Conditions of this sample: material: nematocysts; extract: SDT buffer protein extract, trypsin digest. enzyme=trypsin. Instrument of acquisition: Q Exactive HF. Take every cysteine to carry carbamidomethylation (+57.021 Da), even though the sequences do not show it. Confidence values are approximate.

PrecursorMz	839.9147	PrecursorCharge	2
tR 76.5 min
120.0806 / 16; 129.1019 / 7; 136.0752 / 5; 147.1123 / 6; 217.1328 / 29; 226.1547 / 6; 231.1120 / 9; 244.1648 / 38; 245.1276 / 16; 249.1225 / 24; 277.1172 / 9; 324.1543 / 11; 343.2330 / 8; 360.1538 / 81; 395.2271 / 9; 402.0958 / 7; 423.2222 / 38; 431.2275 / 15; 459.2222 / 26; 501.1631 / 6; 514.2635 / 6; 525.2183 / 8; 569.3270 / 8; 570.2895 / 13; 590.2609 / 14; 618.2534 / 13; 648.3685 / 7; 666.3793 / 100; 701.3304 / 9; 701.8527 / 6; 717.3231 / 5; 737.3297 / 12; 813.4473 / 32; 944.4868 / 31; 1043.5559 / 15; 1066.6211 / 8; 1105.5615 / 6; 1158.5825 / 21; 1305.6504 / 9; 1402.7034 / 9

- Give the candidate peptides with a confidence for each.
  EFPFDVMFPPEVPK
Chance of being right: 99%
Not ruled out: none close

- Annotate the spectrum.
  120.0806: immonium F, 129.1019: y1-H2O, 147.1123: y1, 217.1328: internal FP-CO, 226.1547: y2-H2O, 244.1648: y2, 245.1276: internal FP, 249.1225: a2, 277.1172: b2, 324.1543: internal PPE, 343.2330: y3, 360.1538: internal PFD, 423.2222: internal PPEV, 459.2222: internal PFDV, 569.3270: y5, 590.2609: internal PFDVM, 618.2534: b5-H2O, 648.3685: y6-H2O, 666.3793: y6, 701.8527: y12²⁺, 717.3231: b6-H2O, 737.3297: internal PFDVMF, 813.4473: y7, 944.4868: y8, 1043.5559: y9, 1158.5825: y10, 1305.6504: y11, 1402.7034: y12

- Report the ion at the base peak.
  Ion y6 is the peak at m/z 666.3793: the last 6 residues (PPEVPK), charge 1+.

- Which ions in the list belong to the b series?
  b2.